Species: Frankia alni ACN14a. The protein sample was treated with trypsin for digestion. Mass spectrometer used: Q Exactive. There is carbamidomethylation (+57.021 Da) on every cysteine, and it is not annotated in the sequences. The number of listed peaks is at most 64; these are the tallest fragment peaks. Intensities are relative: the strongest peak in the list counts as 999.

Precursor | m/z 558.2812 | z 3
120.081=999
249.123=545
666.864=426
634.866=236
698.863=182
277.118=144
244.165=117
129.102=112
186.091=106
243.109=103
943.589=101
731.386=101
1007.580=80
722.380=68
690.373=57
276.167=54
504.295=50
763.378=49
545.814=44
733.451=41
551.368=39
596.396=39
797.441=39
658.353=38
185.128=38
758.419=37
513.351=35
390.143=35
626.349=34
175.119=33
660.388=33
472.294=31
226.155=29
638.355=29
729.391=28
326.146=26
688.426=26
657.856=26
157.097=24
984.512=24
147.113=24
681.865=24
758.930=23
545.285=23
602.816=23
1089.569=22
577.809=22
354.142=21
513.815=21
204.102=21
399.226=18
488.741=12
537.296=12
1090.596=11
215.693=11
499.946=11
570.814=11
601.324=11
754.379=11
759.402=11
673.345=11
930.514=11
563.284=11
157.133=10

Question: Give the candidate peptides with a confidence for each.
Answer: FEGGQM[Oxidation]PLHM[Oxidation]RLPK, high

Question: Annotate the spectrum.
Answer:
- y1, 147.113
- y2, 244.165
- y4, 513.351
- y5, 660.388
- y6, 797.441
- y6^2+, 399.226
- y8, 1007.580
- y8^2+, 504.295
- y9^2+, 577.809
- y12^2+, 698.863
- y13^2+, 763.378
- b2, 277.118
- y1-H2O, 129.102
- y2-H2O, 226.155
- y6-CH4SO, 733.451
- y8-CH4SO, 943.589
- y8-CH4SO^2+, 472.294
- y9-CH4SO^2+, 545.814
- y12-CH4SO^2+, 666.864
- y13-CH4SO^2+, 731.386
- y13-H2O^2+, 754.379
- a2, 249.123
- GGQ internal, 243.109
- GGQM[Oxidation] internal, 390.143
- imm. F, 120.081

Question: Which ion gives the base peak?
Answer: The peak at m/z 120.081 belongs to imm. F, i.e. the immonium ion of phenylalanine.

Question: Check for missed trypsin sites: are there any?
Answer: It contains 1, located after R11.